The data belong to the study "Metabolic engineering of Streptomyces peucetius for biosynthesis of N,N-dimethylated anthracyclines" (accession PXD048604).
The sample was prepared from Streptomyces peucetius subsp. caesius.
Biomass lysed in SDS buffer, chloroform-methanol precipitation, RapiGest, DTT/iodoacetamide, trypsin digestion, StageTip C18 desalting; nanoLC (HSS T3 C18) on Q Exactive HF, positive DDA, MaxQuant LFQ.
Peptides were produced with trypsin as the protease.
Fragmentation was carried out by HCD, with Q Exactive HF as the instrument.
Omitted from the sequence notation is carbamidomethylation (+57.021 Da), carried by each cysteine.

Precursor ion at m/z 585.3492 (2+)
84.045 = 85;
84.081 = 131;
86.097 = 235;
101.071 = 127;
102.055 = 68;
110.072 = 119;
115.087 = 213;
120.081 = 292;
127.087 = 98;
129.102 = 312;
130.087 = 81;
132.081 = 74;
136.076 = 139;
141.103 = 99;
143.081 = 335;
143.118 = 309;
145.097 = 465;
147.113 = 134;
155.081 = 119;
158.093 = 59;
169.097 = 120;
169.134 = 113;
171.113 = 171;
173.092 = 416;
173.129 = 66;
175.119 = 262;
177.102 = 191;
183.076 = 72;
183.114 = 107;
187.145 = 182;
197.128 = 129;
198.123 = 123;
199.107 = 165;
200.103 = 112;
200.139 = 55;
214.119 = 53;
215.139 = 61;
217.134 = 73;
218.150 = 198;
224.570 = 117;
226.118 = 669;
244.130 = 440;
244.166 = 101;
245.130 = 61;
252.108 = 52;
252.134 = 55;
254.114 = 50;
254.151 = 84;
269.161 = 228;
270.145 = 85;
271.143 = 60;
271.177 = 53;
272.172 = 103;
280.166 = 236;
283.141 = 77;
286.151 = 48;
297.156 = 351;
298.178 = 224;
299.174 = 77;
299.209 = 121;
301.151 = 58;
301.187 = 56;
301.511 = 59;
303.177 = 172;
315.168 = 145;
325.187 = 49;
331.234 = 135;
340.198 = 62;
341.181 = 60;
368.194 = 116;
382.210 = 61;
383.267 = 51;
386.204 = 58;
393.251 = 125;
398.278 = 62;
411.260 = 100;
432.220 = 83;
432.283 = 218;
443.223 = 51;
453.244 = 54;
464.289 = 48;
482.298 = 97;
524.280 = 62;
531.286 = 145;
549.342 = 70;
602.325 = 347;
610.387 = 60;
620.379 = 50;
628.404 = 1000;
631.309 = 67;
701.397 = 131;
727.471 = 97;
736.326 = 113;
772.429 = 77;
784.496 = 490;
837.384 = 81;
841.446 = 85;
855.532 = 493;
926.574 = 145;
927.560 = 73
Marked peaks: 628.40: y6 | 226.12: b3-H2O | 855.53: y9 | 784.50: y8 | 244.13: b3 | 297.16: b4-H2O | 143.08: b2 | 129.10: y1-H2O | 280.17: PVT-H2O internal | 86.10: immonium L/I | 298.18: PVT internal | 432.28: y4 | 115.09: a2 | 218.15: y2 | 926.57: y10 | 315.17: b4 | 331.23: y3 | 147.11: y1 | 84.08: immonium K-NH3 | 368.19: b5-H2O | 200.10: AAG internal | 411.26: PVTI internal | 482.30: PVTIA internal | 727.47: y7 | 254.15: GVP internal | 130.09: y1-NH3 | 299.17: AAGV internal | 524.28: b7-H2O | 610.39: y6-H2O | 301.15: TAAG internal | 386.20: b5 | 200.14: y2-H2O | 443.22: b6 | 325.19: AGVP internal
Likeliest peptide: AATAAGVPVTIAK (confidence 99%)
Mass error: +1.9 ppm
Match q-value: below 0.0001
Source protein: Phosphocarrier protein HPr (OGH68_27915, A0ABY6IGD8)
Residues: 25-37
Neutral mass: 1168.684 Da
Order not fixed by the main ion series: P8-V9